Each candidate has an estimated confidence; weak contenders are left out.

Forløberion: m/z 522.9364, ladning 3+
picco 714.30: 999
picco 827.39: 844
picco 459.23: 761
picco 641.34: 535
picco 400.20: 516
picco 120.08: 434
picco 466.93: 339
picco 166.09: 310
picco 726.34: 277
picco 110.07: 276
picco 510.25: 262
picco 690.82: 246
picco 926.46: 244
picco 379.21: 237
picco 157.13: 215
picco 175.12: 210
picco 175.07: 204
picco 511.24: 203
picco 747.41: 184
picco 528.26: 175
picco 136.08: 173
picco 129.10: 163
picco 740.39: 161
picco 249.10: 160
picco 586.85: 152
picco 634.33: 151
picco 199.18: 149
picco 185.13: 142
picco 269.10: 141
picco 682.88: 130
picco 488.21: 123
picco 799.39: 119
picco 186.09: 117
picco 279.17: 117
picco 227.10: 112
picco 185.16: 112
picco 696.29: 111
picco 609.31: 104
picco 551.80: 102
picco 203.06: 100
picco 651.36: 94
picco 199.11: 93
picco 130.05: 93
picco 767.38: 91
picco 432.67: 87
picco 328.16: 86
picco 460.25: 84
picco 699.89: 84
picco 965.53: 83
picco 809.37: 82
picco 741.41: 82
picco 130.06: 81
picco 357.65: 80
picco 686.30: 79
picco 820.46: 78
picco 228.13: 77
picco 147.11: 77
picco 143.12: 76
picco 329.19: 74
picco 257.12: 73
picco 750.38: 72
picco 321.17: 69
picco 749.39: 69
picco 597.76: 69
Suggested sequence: DSERPEIVLQHML
Reliability: 99%
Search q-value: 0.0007
Observed mass: 1565.787 Da
Peptide ends: one end was not made by the enzyme
Assigned peaks:
110.07  imm H
175.07  a(2)
203.06  b(2)
321.17  y(5)^2
357.65  b(6)^2
379.21  int. LQH
400.20  y(3)
488.21  b(4)
510.25  y(4)-18
511.24  y(4)-17
528.26  y(4)
641.34  y(5)
682.88  y(11)^2
686.30  a(6)
696.29  b(6)-18
714.30  b(6)
799.39  a(7)
809.37  b(7)-18
827.39  b(7)
926.46  b(8)

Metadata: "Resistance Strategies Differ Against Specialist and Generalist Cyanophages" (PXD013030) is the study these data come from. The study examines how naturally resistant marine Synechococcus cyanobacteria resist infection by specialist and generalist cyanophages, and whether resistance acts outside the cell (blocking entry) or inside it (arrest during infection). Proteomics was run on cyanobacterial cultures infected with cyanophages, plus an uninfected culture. Sample details: organism: Synechococcus; treatment: cyanophage infection. Proteolysis was carried out with trypsin. The mass spectrometer used was Q Exactive, with HCD as the fragmentation method.